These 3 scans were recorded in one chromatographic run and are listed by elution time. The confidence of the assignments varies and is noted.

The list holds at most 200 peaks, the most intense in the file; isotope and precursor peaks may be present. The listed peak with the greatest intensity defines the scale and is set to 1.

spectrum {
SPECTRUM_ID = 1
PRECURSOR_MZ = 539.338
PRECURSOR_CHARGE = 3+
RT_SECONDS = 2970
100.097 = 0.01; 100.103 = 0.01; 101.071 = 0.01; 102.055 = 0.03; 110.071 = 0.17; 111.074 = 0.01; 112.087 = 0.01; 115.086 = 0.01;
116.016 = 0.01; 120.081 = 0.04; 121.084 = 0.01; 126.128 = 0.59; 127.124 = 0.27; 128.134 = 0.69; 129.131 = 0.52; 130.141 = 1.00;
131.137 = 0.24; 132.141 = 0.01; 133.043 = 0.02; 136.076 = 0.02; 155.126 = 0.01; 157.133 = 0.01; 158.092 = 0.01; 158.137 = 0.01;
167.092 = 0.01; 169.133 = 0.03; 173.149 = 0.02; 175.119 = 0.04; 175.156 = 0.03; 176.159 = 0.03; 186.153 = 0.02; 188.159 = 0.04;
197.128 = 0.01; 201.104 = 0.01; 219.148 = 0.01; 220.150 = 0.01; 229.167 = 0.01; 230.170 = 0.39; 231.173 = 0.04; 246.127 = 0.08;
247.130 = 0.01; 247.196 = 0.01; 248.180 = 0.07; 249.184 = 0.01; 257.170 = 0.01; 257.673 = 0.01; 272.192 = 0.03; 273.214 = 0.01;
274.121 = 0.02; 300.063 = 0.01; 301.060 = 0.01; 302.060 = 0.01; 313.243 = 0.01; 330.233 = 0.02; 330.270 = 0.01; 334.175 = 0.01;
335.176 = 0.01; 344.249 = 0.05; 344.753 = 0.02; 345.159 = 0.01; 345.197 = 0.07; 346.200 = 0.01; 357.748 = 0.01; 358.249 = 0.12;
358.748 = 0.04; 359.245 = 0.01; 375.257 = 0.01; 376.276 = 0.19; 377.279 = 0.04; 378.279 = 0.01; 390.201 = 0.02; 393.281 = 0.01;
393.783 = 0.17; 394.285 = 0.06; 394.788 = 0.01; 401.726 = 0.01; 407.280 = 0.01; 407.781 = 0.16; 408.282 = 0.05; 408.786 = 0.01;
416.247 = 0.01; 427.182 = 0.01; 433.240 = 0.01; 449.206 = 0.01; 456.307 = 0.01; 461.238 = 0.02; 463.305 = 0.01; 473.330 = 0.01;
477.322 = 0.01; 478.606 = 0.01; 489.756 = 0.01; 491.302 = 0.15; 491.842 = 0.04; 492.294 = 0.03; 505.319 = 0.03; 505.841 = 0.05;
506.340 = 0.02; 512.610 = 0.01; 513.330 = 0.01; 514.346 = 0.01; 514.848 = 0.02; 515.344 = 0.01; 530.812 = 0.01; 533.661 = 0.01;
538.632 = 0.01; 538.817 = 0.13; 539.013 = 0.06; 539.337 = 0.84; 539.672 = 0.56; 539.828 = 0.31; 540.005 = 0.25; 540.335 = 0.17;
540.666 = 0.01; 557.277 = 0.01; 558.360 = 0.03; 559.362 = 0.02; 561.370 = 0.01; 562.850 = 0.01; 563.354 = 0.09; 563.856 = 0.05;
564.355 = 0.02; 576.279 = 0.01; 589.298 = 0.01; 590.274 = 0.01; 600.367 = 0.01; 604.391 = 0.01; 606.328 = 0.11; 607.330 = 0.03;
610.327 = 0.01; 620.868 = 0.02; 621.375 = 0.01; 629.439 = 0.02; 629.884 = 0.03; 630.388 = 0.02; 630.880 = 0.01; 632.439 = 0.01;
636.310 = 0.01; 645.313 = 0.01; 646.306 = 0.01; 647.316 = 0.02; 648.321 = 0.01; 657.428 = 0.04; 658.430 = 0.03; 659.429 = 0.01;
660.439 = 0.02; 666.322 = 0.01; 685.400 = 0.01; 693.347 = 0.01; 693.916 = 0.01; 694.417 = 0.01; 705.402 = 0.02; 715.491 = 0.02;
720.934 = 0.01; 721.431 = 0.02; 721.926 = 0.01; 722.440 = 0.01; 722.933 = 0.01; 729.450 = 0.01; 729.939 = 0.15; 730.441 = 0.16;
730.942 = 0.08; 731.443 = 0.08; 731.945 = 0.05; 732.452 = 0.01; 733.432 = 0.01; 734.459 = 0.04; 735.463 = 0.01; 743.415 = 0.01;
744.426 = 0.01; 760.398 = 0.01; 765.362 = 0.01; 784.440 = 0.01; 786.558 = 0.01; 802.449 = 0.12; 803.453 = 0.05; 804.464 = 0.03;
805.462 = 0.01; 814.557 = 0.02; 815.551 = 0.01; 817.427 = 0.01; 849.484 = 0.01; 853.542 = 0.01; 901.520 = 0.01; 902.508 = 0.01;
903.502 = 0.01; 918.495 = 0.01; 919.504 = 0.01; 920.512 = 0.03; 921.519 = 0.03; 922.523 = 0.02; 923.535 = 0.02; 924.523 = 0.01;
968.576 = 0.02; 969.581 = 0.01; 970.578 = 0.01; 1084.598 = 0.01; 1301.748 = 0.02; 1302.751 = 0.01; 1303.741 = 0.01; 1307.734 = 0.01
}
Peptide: no peptide assigned
Measured neutral mass: 1614.992 Da

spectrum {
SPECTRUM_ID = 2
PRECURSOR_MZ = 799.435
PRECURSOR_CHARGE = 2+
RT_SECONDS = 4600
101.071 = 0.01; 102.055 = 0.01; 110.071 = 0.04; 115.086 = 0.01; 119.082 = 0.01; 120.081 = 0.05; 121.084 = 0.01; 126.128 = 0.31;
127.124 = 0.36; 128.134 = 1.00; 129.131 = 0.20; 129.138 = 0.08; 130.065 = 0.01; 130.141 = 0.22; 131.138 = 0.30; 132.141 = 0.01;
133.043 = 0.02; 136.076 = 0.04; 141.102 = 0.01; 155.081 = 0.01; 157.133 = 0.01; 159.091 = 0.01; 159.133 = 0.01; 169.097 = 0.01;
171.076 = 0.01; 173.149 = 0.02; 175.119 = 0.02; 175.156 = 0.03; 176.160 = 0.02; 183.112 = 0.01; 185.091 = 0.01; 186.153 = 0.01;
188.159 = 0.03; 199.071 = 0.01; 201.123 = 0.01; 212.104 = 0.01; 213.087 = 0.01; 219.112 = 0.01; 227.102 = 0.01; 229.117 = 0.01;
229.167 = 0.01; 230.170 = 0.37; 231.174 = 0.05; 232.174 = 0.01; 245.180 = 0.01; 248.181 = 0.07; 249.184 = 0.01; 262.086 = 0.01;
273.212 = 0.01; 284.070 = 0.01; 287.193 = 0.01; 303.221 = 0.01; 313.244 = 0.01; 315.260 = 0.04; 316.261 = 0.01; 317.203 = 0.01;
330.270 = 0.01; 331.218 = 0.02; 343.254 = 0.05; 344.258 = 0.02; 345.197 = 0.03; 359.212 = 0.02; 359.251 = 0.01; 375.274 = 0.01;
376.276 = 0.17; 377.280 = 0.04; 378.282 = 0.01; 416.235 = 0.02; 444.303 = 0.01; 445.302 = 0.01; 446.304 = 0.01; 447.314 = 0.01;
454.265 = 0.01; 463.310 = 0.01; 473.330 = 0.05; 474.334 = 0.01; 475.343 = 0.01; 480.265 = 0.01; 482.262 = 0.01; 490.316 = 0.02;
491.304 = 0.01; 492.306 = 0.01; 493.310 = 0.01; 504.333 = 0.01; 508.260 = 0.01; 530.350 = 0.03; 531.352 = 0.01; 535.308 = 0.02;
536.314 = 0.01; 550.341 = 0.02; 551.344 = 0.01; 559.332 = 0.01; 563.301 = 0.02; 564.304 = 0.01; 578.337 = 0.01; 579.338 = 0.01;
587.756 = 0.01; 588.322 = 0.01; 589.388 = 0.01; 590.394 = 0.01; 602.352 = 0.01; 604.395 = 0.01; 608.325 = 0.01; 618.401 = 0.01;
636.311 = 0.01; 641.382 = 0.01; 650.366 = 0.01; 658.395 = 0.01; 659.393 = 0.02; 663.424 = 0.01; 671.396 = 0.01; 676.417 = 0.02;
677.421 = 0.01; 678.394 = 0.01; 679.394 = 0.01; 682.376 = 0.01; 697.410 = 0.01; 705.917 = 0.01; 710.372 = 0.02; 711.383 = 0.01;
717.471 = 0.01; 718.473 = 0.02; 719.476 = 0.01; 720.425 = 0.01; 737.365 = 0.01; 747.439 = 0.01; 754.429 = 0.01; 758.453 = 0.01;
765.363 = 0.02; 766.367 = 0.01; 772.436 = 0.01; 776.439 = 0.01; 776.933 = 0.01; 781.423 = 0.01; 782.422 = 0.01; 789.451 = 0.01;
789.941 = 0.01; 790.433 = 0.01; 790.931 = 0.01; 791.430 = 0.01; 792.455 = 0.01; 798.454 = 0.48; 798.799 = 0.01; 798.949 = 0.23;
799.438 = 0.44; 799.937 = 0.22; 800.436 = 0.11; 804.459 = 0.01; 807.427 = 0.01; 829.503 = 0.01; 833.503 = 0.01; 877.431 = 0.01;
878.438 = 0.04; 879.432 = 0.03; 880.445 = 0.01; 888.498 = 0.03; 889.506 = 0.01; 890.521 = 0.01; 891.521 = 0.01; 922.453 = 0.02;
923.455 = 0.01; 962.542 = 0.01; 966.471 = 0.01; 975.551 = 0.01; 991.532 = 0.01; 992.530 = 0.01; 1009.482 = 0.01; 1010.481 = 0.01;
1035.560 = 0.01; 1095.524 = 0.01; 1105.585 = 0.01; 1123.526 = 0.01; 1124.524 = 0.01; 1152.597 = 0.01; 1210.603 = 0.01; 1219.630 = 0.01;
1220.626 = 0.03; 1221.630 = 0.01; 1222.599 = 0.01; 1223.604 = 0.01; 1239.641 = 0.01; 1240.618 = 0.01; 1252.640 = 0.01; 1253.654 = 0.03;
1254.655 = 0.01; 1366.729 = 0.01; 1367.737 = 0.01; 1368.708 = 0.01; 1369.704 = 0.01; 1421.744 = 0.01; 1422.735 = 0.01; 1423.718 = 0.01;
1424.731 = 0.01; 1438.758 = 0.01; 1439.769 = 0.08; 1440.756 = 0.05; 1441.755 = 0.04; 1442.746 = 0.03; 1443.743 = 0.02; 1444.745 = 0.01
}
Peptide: [TMT6plex]-EGFFPDSVNK[TMT6plex]
Assignment confidence: probable
Taxon: Bos taurus | Measured neutral mass: 1596.855 Da
Annotation:
m/z 128.134: tag reporter
m/z 799.438: precursor++
m/z 230.170: whole tag
m/z 127.124: tag reporter
m/z 126.128: tag reporter
m/z 131.138: tag reporter
m/z 130.141: tag reporter
m/z 799.937: precursor++ 13C
m/z 129.131: tag reporter
m/z 376.276: y1
m/z 800.436: precursor++ 13C2
m/z 129.138: tag reporter
m/z 231.174: whole tag 13C
m/z 120.081: immonium F
m/z 377.280: y1 13C
m/z 888.498: y6
m/z 563.301: b3
m/z 710.372: b4
m/z 676.417: y4
m/z 331.218: a1
m/z 416.235: b2
m/z 922.453: b6
m/z 490.316: y2
m/z 359.212: b1
m/z 535.308: a3
m/z 659.393: y4-NH3
m/z 1222.599: b9
m/z 790.931: precursor-NH3++
m/z 589.388: y3
m/z 1009.482: b7
m/z 791.430: precursor-NH3++ 13C
m/z 790.433: precursor-H2O++
m/z 132.141: tag reporter 13C
m/z 682.376: a4
m/z 1239.641: y9
m/z 1035.560: y7
m/z 889.506: y6 13C
m/z 378.282: y1 13C2
m/z 677.421: y4 13C
m/z 102.055: immonium E
m/z 923.455: b6 13C
m/z 232.174: whole tag 13C2
m/z 1010.481: b7 13C
m/z 1223.604: b9 13C
m/z 121.084: immonium F 13C
m/z 807.427: b5
m/z 359.251: y1-NH3
m/z 536.314: a3 13C
m/z 564.304: b3 13C
m/z 590.394: y3 13C

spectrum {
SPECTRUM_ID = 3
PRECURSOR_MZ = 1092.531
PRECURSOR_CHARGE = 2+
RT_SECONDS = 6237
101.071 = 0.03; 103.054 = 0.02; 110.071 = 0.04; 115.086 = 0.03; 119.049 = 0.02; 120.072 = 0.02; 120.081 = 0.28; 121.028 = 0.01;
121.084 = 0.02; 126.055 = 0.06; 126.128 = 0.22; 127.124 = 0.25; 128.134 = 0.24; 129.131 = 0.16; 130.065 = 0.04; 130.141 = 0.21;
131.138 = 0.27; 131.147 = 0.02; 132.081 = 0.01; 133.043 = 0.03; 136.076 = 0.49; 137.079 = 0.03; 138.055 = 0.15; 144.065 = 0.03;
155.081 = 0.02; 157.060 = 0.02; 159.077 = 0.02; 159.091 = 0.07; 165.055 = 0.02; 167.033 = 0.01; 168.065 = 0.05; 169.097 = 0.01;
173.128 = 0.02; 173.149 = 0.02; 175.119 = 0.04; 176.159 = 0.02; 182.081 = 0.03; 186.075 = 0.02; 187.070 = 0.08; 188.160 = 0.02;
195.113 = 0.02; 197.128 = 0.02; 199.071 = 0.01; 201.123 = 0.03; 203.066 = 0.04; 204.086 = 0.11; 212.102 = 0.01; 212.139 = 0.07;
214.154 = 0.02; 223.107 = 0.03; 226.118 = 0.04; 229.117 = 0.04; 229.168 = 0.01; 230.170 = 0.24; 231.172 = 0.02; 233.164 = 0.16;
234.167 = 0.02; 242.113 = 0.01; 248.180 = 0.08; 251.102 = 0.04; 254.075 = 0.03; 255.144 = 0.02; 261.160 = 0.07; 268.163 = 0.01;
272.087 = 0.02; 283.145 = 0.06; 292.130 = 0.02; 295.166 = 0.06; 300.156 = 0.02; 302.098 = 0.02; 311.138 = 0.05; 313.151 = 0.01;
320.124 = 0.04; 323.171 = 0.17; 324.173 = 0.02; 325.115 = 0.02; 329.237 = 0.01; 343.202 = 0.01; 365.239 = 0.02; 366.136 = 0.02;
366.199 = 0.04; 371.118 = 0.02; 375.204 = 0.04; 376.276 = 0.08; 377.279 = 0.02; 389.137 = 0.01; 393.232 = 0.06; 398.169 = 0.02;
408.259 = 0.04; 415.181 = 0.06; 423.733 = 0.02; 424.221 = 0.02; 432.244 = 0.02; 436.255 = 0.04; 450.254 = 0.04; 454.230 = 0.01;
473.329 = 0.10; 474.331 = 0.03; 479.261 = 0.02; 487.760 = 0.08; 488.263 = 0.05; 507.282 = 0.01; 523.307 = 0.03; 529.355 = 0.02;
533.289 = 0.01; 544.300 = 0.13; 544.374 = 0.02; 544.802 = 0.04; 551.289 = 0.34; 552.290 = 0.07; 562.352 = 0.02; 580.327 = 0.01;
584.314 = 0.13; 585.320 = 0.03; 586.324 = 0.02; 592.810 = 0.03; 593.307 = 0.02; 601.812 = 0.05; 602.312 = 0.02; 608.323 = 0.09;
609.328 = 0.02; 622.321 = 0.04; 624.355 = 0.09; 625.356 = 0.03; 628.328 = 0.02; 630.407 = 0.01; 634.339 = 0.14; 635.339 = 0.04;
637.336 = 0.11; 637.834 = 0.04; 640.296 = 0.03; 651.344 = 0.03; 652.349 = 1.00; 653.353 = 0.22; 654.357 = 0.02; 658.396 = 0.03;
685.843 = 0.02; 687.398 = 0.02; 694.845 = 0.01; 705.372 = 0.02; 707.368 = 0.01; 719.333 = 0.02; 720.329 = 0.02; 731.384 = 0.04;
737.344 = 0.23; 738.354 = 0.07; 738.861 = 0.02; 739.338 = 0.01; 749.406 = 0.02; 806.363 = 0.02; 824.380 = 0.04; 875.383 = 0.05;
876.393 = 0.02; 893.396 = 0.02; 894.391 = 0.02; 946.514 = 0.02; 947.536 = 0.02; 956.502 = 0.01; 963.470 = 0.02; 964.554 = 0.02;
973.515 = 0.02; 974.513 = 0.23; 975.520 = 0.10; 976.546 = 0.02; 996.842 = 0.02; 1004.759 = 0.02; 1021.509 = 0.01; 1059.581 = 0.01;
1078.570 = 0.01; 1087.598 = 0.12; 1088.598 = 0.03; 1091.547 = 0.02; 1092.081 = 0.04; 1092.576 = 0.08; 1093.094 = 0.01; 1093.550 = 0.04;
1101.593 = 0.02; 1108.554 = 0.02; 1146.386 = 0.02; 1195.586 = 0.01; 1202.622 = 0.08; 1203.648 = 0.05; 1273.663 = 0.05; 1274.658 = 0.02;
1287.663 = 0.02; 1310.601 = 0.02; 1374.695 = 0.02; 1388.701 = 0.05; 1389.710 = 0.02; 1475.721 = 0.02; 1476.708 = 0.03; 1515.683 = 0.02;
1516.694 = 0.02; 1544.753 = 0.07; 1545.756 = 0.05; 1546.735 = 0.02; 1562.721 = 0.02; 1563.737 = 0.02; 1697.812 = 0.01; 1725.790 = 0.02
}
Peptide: no confident match
Measured neutral mass: 2183.047 Da

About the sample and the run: In terms of species, the sample is from Bos taurus. The study asked whether the serum proteome of dairy cows reveals biomarkers of retained placenta. Serum collected 12-24 h after calving from 9 cows with retained placenta and 6 with physiologic puerperium was compared by TMT-labelled LC-MS/MS, with each run holding five samples plus a pooled internal standard. Conditions of this sample: material: serum; time: 12-24 h after calving; mixed groups: retained placenta and physiologic puerperium samples plus pooled internal standard. Cleaved with trypsin. MS used: Q Exactive.